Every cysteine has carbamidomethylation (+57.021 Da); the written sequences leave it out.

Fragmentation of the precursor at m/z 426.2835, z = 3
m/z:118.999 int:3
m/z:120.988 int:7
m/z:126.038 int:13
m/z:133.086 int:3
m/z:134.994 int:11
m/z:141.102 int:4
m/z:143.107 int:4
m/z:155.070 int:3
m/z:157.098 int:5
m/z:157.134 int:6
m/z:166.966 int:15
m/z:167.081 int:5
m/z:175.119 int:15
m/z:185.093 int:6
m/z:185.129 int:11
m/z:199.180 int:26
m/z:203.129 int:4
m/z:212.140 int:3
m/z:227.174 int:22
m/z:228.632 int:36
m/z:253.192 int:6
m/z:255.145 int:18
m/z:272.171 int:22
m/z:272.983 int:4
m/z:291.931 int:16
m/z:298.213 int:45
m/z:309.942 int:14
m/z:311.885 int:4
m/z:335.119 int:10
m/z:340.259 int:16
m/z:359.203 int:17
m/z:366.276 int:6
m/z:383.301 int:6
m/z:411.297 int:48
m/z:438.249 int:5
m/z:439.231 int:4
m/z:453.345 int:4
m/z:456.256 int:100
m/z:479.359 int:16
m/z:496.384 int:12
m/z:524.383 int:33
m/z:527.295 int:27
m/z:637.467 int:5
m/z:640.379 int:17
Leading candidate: LLLALLLAPSPR
Posterior probability: 99%
Not ruled out: none
Modifications: none; Formula: C61H109N15O14; Mass error: +0.6 ppm; Matched intensity: 77%; Bonds covered: 10 of 11; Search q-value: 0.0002; Source protein: Proline-, glutamic acid- and leucine-rich protein 1 (Pelp1, Q9DBD5); Organism: Mus musculus; Precursor neutral mass: 1275.829 Da
Annotated peaks:
456.256: y4
411.297: b4
298.213: int. LLA
228.632: y4^2
524.383: b5
527.295: y5
199.180: a2
227.174: b2
272.171: y2
255.145: y2-17
640.379: y6
359.203: y3
340.259: b3
175.119: y1
496.384: a5
185.129: int. LA
157.134: int. LA-28
383.301: a4
185.093: int. PS
438.249: y4-18
157.098: int. PS-28
637.467: b6
167.081: int. PS-18
439.231: y4-17

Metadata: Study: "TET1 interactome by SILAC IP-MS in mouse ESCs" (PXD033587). Origin (species): Mus musculus. Digestion protease: trypsin. Measured on LTQ Orbitrap Velos (HCD).